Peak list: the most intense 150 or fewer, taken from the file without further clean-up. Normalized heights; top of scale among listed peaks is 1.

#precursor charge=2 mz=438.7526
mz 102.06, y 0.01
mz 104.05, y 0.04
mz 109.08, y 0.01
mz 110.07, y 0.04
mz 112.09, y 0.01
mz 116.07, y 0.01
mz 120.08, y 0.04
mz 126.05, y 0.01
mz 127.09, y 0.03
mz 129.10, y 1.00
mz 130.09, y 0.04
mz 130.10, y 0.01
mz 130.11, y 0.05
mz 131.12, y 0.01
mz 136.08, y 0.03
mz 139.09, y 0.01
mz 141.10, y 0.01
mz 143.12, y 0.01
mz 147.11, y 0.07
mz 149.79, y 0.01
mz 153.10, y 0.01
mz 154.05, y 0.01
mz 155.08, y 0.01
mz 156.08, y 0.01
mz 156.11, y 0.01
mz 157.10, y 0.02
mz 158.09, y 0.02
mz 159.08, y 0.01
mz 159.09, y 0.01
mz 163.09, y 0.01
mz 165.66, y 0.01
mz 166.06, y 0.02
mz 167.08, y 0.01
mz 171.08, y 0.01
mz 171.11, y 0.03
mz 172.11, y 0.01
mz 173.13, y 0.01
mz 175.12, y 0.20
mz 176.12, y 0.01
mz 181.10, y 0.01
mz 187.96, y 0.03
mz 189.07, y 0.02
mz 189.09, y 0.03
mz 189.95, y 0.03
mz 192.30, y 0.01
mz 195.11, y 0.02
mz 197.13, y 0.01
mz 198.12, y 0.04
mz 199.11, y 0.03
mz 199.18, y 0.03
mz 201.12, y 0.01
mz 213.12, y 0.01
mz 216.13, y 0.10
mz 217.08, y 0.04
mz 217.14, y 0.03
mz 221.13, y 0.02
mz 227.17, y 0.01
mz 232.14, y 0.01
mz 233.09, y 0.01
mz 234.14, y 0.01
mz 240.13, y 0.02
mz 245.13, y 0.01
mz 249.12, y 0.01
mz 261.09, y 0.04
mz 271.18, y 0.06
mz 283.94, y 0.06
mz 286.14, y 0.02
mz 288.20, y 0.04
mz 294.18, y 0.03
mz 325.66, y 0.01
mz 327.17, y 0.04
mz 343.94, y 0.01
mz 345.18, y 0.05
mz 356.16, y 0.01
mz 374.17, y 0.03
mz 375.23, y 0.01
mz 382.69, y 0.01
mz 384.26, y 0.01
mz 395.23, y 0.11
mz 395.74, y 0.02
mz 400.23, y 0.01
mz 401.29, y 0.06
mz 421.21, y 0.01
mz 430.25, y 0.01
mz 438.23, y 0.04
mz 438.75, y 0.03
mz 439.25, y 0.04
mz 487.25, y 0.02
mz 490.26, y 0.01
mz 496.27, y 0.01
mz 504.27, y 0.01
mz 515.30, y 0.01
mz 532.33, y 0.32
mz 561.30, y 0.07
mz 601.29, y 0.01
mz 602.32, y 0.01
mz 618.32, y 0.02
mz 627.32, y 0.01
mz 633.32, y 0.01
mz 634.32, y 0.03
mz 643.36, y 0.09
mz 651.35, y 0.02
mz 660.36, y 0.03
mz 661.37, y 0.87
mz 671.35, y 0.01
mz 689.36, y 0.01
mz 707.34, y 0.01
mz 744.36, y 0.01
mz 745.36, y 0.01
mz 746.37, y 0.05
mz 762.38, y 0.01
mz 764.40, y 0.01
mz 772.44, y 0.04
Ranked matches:
1. SKEMILR, probability 99%
Mods: none
Calculated monoisotopic mass: 875.4899 Da
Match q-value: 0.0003
From protein: Fibroleukin (FGL2, Q14314)
Taxon: Homo sapiens
Measured neutral mass: 875.491 Da
Residues the ladder does not order: none
Peak assignments: {"175.12": "y1", "288.20": "y2", "401.29": "y3", "532.33": "y4", "661.37": "y5", "395.23": "y6++", "216.13": "b2", "345.18": "b3", "158.09": "y1-NH3", "271.18": "y2-NH3", "384.26": "y3-NH3", "515.30": "y4-NH3", "643.36": "y5-H2O", "772.44": "y6-NH3", "198.12": "b2-H2O", "199.11": "b2-NH3", "327.17": "b3-H2O", "438.75": "prec++", "199.18": "internal IL-CO", "217.14": "internal MI-CO", "227.17": "internal IL", "233.09": "internal EM-CO", "245.13": "internal MI", "261.09": "internal EM", "356.16": "internal EMI-H2O", "374.17": "internal EMI", "102.06": "imm(E)", "104.05": "imm(M)", "112.09": "imm(R-NH3)", "176.12": "y1 isotope"}

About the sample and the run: The sample was obtained from Homo sapiens. Experimental condition: strain: peripheral blood mononuclear cells; material: whole cell lysate; extract: affinity pull-down on immobilised UNC0965 (biotinylated UNC0638). The digest was prepared with trypsin. The mass spectrometer was Q Exactive. Charge deconvolution was applied to those fragments whose charge was readable.